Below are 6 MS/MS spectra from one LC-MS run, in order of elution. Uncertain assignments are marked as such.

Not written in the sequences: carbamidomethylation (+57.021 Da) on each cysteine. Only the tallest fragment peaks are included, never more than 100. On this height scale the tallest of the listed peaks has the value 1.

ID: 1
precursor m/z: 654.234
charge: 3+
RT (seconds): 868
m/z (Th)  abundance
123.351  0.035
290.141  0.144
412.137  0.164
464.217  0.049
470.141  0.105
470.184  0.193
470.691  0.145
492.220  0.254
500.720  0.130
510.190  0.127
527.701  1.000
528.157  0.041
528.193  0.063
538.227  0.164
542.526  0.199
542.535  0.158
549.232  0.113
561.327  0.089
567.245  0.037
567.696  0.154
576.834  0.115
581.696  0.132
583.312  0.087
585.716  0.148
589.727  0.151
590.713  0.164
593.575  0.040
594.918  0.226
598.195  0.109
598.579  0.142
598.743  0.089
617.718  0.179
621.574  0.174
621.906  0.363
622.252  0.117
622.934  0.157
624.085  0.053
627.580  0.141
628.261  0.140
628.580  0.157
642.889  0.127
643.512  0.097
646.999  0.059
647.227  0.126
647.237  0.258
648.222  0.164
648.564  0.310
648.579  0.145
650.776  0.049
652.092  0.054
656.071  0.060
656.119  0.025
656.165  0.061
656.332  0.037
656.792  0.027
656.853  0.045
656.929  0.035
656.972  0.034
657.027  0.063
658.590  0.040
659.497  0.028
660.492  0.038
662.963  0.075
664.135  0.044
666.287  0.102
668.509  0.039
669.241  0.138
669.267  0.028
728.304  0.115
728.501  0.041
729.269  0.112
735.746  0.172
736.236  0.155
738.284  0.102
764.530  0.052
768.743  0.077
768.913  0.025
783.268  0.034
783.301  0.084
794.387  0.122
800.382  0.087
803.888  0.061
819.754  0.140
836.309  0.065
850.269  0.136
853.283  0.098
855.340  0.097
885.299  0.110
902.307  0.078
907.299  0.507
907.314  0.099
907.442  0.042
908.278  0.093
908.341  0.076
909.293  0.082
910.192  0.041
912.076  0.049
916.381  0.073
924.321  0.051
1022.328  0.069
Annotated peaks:
m/z 783.268: y5
m/z 470.184: y6++
m/z 527.701: y7++
m/z 542.526: y11+++
m/z 492.220: b4
m/z 549.232: b5
m/z 907.299: b7
m/z 1022.328: b8
m/z 589.727: b9++
m/z 647.227: b10++
m/z 768.743: b11++
m/z 850.269: b12++
m/z 621.574: prec-H3PO4+++
m/z 648.222: prec-H2O+++
m/z 648.564: prec-NH3+++
m/z 621.906: prec-H3PO4+++ isotope
Peptide call: GYDRGY(ph)DDRDY(ph)YSR
Match confidence: likely, 75%
Other contenders: GYDRGY(ph)DDRDYY(ph)SR, unlikely, 15%; GY(ph)DRGYDDRDY(ph)YSR, unlikely, 5%
From protein: Transformer-2 protein homolog beta (TRA2B, P62995); Position in protein: 225-238; Organism: Homo sapiens

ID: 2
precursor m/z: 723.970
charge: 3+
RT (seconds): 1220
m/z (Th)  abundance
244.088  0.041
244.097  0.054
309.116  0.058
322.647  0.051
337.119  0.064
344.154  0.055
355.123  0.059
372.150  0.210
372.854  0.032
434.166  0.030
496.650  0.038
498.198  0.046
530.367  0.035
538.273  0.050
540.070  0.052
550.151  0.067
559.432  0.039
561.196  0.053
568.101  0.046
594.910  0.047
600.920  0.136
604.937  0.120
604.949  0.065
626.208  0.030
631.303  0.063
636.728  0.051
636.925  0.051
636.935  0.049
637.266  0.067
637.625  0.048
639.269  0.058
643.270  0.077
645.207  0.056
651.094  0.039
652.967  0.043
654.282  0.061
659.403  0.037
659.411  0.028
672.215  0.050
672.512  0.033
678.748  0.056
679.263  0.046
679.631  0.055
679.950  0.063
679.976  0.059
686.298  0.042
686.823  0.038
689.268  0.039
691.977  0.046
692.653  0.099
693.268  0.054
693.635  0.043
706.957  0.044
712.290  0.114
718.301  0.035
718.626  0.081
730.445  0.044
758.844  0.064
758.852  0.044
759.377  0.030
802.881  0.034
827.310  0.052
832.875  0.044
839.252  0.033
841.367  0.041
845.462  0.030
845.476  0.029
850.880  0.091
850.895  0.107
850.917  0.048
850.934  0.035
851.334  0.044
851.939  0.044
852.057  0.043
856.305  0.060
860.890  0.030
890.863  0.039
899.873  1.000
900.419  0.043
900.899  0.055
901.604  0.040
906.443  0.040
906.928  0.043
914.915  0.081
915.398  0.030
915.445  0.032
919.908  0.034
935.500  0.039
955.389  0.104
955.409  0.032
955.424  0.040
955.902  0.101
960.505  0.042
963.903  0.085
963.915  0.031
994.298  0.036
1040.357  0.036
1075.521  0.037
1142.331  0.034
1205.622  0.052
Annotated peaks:
m/z 530.367: y5
m/z 659.411: y6
m/z 730.445: y7
m/z 845.476: y8
m/z 960.505: y9
m/z 1075.521: y10
m/z 538.273: y10++
m/z 631.303: y12++
m/z 851.334: y16++
m/z 899.873: y17++
m/z 963.903: y18++
m/z 244.088: b2
m/z 372.150: b3
m/z 686.823: y13-H2O++
m/z 758.844: y15-H3PO4++
m/z 850.880: y17-H3PO4++
m/z 890.863: y17-H2O++
m/z 914.915: y18-H3PO4++
m/z 955.389: y18-NH3++
m/z 355.123: b3-NH3
m/z 344.154: a3
m/z 718.301: prec-NH3+++
Peptide call: DQQPSGS(ph)EGEDDDAEAALKK
Match confidence: probable, 95%
Other contenders: none close
Share of listed intensity explained: 36%; Backbone bonds with an ion: 10 of 19; From protein: THUMP domain-containing protein 1 (THUMPD1, Q9NXG2); Position in protein: 82-101; Organism: Homo sapiens

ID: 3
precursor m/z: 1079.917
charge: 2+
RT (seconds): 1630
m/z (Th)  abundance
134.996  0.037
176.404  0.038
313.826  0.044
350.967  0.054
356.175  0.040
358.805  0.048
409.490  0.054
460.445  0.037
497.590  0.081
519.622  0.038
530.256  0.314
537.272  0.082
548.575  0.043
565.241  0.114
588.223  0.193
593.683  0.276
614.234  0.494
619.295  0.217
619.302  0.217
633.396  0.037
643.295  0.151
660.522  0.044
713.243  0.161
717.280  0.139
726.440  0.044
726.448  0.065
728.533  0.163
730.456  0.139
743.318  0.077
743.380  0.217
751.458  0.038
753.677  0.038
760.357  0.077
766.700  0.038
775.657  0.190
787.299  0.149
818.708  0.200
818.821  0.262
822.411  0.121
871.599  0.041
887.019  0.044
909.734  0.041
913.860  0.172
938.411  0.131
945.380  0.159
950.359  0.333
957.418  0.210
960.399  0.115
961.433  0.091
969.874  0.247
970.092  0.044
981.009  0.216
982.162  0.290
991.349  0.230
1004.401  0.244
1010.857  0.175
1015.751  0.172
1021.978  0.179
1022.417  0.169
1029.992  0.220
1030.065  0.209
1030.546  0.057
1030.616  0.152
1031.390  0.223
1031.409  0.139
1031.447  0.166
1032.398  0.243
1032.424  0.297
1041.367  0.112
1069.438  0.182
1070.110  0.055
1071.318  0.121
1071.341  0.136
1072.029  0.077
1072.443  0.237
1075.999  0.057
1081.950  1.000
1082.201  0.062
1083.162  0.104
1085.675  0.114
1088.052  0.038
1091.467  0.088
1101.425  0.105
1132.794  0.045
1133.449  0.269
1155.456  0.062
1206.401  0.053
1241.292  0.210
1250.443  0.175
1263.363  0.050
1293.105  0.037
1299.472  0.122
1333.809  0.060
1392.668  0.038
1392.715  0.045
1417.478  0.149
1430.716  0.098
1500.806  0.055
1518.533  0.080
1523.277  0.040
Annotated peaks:
m/z 787.299: y7
m/z 945.380: y9
m/z 1032.398: y10
m/z 913.860: y17++
m/z 643.295: b6
m/z 1101.425: y11-H3PO4
Peptide call: SMNPNVSMVS(ph)SASSS(ph)PSSSR
Match confidence: unlikely, 15%
Other contenders: SMNPNVSMVS(ph)SASSSPSSS(ph)R, unlikely, 10%; SMNPNVSMVS(ph)SASSSPSS(ph)SR, unlikely, 10%; SMNPNVSMVS(ph)SASSSPS(ph)SSR, unlikely, 10%; other, possible, 55%

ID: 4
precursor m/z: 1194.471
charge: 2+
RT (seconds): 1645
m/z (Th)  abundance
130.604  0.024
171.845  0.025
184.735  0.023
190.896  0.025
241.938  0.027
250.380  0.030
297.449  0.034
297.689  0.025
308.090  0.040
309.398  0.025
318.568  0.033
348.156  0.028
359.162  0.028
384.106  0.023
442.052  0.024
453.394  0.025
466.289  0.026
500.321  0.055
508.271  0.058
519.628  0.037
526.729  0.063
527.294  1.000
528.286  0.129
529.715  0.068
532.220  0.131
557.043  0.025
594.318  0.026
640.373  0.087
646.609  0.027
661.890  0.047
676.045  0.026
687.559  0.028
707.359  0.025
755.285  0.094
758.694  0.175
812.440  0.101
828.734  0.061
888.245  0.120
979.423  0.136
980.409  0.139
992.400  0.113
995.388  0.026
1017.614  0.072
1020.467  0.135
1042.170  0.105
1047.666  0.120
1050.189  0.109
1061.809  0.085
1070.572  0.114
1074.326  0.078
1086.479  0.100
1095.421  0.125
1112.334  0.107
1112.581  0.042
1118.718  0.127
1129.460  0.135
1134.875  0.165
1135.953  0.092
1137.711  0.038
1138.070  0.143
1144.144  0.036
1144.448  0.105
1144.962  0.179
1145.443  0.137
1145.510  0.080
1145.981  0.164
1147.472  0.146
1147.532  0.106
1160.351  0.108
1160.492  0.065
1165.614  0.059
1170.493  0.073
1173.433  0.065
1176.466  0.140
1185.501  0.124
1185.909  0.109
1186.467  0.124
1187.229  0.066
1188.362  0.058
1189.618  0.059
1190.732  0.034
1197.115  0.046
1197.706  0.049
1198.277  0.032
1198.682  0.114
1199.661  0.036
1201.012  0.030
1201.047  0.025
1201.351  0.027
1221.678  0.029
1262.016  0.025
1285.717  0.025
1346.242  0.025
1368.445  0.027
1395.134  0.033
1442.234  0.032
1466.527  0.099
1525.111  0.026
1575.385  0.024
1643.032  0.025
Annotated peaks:
m/z 527.294: y5
m/z 640.373: y6
m/z 812.440: y8
m/z 979.423: y9
m/z 532.220: b5
Peptide call: SNCLGTDEDSQDSS(ph)DGIPSAPR
Match confidence: possible, 45%
Other contenders: SNCLGTDEDSQDS(ph)SDGIPSAPR, unlikely, 10%; SNCLGTDEDS(ph)QDSSDGIPSAPR, unlikely, 5%; other, possible, 40%

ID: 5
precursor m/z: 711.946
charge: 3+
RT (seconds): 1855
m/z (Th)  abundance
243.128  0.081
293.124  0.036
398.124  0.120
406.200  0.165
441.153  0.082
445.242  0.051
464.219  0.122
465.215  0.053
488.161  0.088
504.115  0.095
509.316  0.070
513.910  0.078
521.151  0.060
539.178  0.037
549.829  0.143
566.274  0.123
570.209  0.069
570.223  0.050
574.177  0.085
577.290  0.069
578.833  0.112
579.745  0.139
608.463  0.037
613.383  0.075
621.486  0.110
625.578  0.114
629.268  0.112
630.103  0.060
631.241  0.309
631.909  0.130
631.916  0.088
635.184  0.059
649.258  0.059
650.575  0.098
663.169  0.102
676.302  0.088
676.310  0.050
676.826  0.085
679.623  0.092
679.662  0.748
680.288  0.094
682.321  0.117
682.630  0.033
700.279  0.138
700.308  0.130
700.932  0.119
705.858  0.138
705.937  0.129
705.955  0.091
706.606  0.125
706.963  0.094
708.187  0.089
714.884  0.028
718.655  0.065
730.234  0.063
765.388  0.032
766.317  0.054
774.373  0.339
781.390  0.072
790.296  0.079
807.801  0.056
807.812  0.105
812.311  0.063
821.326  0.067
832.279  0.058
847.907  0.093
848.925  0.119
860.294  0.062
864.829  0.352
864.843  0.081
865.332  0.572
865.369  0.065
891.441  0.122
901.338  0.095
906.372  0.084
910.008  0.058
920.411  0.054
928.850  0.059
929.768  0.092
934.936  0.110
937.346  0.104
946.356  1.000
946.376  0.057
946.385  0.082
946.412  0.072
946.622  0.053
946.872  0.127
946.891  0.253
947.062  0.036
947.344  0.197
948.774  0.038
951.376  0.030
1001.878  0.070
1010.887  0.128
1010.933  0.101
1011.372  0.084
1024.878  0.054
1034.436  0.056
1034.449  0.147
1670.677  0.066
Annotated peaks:
m/z 464.219: y4
m/z 629.268: y10++
m/z 807.812: y12++
m/z 864.829: y13++
m/z 946.356: y14++
m/z 631.241: y14+++
m/z 1010.887: y15++
m/z 406.200: b3
m/z 901.338: b13++
m/z 937.346: y14-H2O++
m/z 1001.878: y15-H2O++
m/z 860.294: b6-NH3
m/z 649.258: b10-NH3++
m/z 705.955: prec-H2O+++
m/z 488.161: internal-Y(ph)IM
m/z 635.184: internal-YNY(ph)N
m/z 865.332: y13++ isotope
Peptide call: LEYNY(ph)NSHNVY(ph)IMADK
Match confidence: probable, 85%
Other contenders: other, unlikely, 15%
Share of listed intensity explained: 30%; Backbone bonds with an ion: 7 of 15; From protein: Green fluorescent protein (GFP, P42212); Position in protein: 141-156; Organism: Aequorea victoria

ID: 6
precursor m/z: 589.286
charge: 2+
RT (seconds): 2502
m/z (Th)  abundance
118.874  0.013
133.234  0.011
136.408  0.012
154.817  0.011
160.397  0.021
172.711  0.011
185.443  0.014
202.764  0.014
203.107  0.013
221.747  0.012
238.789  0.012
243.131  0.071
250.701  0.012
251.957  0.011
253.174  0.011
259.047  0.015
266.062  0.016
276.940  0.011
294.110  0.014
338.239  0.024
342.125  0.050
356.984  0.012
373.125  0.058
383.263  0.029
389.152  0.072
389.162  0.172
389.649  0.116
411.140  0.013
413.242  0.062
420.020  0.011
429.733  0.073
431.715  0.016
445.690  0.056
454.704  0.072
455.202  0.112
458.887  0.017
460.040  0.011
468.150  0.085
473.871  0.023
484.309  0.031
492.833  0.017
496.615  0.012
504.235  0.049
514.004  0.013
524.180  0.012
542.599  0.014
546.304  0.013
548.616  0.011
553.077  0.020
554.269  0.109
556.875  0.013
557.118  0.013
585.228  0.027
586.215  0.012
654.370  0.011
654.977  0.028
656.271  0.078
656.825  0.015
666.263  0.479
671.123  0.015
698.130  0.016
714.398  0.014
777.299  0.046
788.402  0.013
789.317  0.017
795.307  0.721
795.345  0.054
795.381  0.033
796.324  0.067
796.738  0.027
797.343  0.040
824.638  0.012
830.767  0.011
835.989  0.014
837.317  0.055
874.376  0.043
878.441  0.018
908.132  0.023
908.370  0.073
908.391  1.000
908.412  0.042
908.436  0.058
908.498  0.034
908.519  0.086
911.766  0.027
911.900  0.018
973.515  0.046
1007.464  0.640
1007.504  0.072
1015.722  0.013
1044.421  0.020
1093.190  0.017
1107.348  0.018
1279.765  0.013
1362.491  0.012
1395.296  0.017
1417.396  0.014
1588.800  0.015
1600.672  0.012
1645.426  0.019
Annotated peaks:
m/z 666.263: y4
m/z 795.307: y5
m/z 908.391: y6
m/z 454.704: y6++
m/z 1007.464: y7
m/z 504.235: y7++
m/z 383.263: b4
m/z 777.299: y5-H2O
m/z 389.152: y5-H2O++
m/z 389.649: y5-NH3++
m/z 445.690: y6-H2O++
m/z 585.228: internal-VLEY(ph)
Peptide call: AVVLEY(ph)FTR
Match confidence: probable, 90%
Other contenders: none close
Share of listed intensity explained: 56%; Backbone bonds with an ion: 4 of 8; From protein: Ribonuclease P protein subunit p29 (POP4, O95707); Position in protein: 55-63; Organism: Homo sapiens

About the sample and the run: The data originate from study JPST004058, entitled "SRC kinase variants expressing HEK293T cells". The sample originates from Homo sapiens. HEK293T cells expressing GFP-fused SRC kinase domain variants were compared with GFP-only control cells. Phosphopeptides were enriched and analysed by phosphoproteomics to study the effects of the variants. The sample: strain: HEK293T; material: cell lysate; extract: TiO2 phosphopeptide enrichment. The digesting enzyme was trypsin.